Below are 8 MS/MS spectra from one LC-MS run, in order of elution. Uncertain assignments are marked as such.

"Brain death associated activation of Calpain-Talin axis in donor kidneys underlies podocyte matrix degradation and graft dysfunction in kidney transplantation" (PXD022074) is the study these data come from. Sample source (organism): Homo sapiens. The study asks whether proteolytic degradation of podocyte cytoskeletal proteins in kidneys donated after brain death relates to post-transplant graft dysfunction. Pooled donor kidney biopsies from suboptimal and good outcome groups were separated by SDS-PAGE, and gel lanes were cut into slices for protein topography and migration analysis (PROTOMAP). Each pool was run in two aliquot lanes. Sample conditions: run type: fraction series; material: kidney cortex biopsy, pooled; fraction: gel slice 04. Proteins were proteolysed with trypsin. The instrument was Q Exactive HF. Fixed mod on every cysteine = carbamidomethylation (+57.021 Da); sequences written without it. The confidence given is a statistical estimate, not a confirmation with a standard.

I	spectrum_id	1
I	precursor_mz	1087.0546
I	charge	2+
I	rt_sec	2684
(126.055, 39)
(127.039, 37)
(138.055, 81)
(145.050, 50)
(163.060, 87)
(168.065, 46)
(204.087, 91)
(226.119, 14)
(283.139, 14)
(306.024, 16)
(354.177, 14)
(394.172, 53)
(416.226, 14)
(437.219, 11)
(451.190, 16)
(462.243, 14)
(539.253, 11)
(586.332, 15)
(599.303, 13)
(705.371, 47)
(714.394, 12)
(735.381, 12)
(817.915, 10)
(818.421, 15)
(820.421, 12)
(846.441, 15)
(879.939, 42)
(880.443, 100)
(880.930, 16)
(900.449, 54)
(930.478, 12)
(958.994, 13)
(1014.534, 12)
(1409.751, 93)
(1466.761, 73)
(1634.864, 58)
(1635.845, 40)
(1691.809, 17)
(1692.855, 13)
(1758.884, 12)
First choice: GAQGPAGPAGP[Oxidation]P[Oxidation]GLIGEQGISGPR (prob. 35%)
Precursor neutral mass: 2172.095 Da
Peak identities: 226.119 internal-GPA | 283.139 internal-QGP | 354.177 internal-AQGP | 394.172 b5-NH3 | 416.226 y4 | 539.253 b7 | 586.332 y6 | 705.371 y14++ | 714.394 y7 | 817.915 y17++ | 818.421 y17++ 13C | 846.441 y18++ | 900.449 y9 | 930.478 y20++ | 958.994 y21++ | 1409.751 y14 | 1466.761 y15 | 1634.864 y17

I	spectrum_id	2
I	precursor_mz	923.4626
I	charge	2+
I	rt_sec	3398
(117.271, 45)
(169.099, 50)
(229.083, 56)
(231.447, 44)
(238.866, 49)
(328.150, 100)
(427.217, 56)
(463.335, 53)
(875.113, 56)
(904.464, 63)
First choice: [Acetyl]-ADVVESWIGEKENSLK (prob. 40%)
Precursor neutral mass: 1844.911 Da
Peak identities: 229.083 b2 | 328.150 b3 | 427.217 b4 | 904.464 y8

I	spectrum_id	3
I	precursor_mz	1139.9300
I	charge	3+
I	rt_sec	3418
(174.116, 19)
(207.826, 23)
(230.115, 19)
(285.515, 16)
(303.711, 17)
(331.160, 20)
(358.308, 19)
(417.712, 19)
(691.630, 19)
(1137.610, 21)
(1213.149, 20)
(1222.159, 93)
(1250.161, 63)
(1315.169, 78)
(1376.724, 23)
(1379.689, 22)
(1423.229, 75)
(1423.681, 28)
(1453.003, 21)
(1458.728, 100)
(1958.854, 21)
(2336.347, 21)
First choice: TQTAVASEEGPATLPEAEALLAQ[Deamidated]HAALRGEVER via the M+1 peak (prob. 80%) / TQTAVASEEGPATLPEAEALLAQHAALRGEVER via the M+2 peak (prob. 10%)
The 1 Da shift has two readings: isotope or deamidation.
Protein match: Spectrin beta chain, non-erythrocytic 2 (SPTBN2, O15020) | Precursor neutral mass: 3416.768 Da (M+1 peak)
Peak identities for the first candidate: 230.115 b2 | 331.160 b3 | 1137.610 y10 | 1213.149 y23-H2O++ | 1222.159 y23++ | 1315.169 y25++ | 1379.689 y26++ | 1423.229 y27++ | 1458.728 y28++

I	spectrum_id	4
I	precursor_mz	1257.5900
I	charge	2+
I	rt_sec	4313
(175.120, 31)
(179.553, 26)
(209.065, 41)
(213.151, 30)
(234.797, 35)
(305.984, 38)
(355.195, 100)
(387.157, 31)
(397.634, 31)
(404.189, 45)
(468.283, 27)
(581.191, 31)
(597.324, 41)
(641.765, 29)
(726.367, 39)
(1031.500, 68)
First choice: [Acetyl]-IAQLEEELEEEQGNTELINDR (prob. 40%)
Precursor neutral mass: 2513.165 Da
Peak identities: 175.120 y1 | 355.195 b3 | 387.157 y3-NH3 | 404.189 y3 | 468.283 b4 | 597.324 b5 | 726.367 b6 | 1031.500 y9

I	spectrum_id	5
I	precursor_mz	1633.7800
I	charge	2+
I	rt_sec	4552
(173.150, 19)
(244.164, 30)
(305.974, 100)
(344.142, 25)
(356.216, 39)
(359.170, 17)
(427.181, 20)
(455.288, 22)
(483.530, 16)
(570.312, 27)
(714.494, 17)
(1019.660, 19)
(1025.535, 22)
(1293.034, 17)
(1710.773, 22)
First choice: LLEVDLDTVPMAEEPEEDVDGLAEYTFPK via the M+2 peak (prob. 60%)
Precursor neutral mass: 3265.545 Da (M+2 peak)
Peak identities: 244.164 y2 | 344.142 internal-EVD | 356.216 b3 | 427.181 internal-AEEP | 455.288 b4 | 570.312 b5 | 1025.535 y9

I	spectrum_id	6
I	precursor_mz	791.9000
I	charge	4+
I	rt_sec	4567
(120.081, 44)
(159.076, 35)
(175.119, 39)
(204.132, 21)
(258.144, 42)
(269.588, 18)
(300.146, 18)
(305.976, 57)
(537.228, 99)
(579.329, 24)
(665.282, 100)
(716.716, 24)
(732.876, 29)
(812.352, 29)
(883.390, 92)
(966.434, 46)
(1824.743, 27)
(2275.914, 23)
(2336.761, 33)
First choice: TGVLAHLEEERDLKITDVIM[Oxidation]AFQAMCR via the M+2 peak (prob. 90%)
Mods: oxidation on M20 | Bonds covered: 8 of 26 | Protein match: Myosin-11 (MYH11, P35749) | Precursor neutral mass: 3163.571 Da (M+2 peak)
Peak identities: 120.081 Imm-F | 159.076 b2 | 175.119 y1 | 258.144 b3 | 537.228 y4 | 579.329 b6 | 665.282 y5 | 812.352 y6 | 883.390 y7

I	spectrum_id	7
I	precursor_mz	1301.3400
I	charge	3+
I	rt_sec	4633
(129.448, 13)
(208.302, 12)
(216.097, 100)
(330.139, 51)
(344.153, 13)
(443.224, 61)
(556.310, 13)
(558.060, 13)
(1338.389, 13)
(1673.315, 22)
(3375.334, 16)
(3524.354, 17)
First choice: NTNILPTEEEGYPLLSAEIEEIEDAQKQEAALLTK via the M+2 peak (prob. 40%) / NTNILPTEEEGYPLLSAEIEEIEDAQKQ[Deamidated]EAALLTK via the M+1 peak (prob. 10%) / NTNILPTEEEGYPLLSAEIEEIEDAQ[Deamidated]KQEAALLTK via the M+1 peak (prob. 10%)
The 1 Da shift has two readings: isotope or deamidation.
Precursor neutral mass: 3900.998 Da (M+2 peak)
Peak identities for the first candidate: 216.097 b2 | 330.139 b3 | 443.224 b4 | 556.310 b5

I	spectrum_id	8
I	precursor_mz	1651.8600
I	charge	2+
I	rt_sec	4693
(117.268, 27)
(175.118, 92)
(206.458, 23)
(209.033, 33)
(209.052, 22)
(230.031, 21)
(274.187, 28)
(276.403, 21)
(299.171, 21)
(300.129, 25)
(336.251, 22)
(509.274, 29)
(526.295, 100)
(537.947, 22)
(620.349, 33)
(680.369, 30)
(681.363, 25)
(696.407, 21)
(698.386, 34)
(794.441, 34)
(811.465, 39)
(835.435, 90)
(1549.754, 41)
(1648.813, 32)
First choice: LINNAITALLSQEGDVVASNAELESQFQAVR via the M+2 peak (prob. 85%)
Mods: none | Bonds covered: 8 of 30 | Protein match: DnaJ homolog subfamily C member 13 (DNAJC13, O75165) | Precursor neutral mass: 3301.705 Da (M+2 peak)
Peak identities: 175.118 y1 | 274.187 y2 | 299.171 internal-NAI | 300.129 internal-NNA | 509.274 b5-NH3 | 526.295 b5 | 620.349 y5 | 794.441 b8-NH3 | 811.465 b8 | 835.435 y7 | 1549.754 y14 | 1648.813 y15